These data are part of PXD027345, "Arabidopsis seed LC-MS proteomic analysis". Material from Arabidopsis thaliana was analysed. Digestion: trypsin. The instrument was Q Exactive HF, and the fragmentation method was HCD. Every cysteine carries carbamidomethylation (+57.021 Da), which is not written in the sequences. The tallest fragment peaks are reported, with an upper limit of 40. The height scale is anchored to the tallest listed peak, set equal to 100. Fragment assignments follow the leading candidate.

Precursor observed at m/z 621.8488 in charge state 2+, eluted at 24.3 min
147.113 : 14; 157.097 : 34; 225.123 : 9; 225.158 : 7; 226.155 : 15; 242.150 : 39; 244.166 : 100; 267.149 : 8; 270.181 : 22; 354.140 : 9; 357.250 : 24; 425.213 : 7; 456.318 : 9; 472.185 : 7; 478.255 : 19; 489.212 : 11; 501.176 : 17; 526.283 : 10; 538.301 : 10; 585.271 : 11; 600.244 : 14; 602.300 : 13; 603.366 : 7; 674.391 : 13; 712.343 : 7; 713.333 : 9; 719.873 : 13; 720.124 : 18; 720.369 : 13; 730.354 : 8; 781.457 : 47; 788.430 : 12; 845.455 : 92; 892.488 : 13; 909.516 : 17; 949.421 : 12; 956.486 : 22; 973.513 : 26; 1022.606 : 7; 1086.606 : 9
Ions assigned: 147.113 = y1, 244.166 = y2, 357.250 = y3, 456.318 = y4, 674.391 = y6, 788.430 = y7, 845.455 = y8, 973.513 = y9, 1086.606 = y10, 157.097 = b2, 270.181 = b3, 226.155 = y2-H2O, 781.457 = y8-CH4SO, 909.516 = y9-CH4SO, 956.486 = y9-NH3, 242.150 = int LQ
Best hit: GVLQGNAM[+15.9949]VLPK 0.99
Modified residues: oxidation on M8; Molecular formula: C54H95N15O16S; Calculated monoisotopic mass: 1241.6802 Da; Mass error: +2.3 ppm; Matched intensity: 66%; Backbone bonds with an ion: 9 of 11; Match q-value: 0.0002; Order not fixed by the main ion series: G1-V2, A7-M8